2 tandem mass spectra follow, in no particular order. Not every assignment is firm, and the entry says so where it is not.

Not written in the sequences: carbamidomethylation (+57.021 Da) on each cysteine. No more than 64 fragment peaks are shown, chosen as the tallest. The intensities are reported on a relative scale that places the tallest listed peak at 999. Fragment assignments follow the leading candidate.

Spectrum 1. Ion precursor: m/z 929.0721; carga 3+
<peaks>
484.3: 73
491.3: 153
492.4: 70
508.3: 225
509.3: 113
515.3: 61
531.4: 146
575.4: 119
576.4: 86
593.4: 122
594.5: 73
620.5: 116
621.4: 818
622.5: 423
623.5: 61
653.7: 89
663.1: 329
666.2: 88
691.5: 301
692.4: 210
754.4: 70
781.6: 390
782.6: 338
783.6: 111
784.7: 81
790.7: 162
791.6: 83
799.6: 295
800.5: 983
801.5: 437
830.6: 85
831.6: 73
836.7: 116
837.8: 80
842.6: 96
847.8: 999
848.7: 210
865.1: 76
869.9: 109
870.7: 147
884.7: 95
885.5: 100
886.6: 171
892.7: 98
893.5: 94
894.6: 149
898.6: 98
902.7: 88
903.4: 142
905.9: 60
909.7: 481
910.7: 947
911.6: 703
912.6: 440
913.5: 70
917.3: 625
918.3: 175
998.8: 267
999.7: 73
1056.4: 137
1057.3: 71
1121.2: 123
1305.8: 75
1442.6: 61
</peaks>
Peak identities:
  847.8 y22+++
  910.7 y7
  911.6 y7 iso1
  917.3 b8
  918.3 b8 iso1
  870.7 y15++
  1121.2 y19++
  653.7 y5
  484.3 y8++
  1442.6 b13-H2O
Putative peptide: EDGNEEDKENQGDETQGQQ[Deamidated]PPQRR (15%); or EDGNEEDKENQGDETQGQQPPQ[Deamidated]RR (10%); or EDGNEEDKENQGDETQGQ[Deamidated]QPPQRR (10%)

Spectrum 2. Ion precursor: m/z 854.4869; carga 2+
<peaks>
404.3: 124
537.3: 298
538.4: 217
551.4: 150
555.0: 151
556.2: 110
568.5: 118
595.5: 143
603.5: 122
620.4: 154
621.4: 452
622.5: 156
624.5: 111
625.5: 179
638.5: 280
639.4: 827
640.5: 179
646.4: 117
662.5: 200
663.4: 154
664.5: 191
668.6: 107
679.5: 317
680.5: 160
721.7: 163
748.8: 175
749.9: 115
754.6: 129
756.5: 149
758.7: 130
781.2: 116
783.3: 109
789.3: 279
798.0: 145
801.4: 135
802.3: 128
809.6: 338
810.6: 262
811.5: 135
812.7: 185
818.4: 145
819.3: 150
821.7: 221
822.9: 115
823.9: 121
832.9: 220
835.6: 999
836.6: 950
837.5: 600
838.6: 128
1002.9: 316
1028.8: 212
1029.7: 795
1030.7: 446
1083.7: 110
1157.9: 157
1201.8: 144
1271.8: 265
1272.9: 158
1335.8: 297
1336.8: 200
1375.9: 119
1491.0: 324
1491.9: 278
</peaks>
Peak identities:
  1029.7 y10
  1030.7 y10 iso1
  1491.0 b14
  679.5 b6
  1491.9 b14 iso1
  1271.8 y12
  662.5 b6-NH3
  680.5 b6 iso1
  1272.9 y12 iso1
  1157.9 y11
  551.4 b5
  758.7 b7-H2O
  404.3 y4
  1375.9 b13
Putative peptide: LPILNQPSTQIVAN[Deamidated]AK (95%)
Molecular formula: C76H130N20O24; Mass error: +1.5 ppm; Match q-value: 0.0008

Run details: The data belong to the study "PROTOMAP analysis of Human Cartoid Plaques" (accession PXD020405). Species of origin: Homo sapiens. Experimental condition: material: carotid atherosclerotic plaque tissue; clinical group: carotid atherosclerosis; method: SDS-PAGE in-gel tryptic digest, label-free LC-MS/MS; fraction: gel band 11. Protein digestion was performed with trypsin. Fragmentation = CID. Fragments were measured at unit resolution, so match them within 0.5 m/z.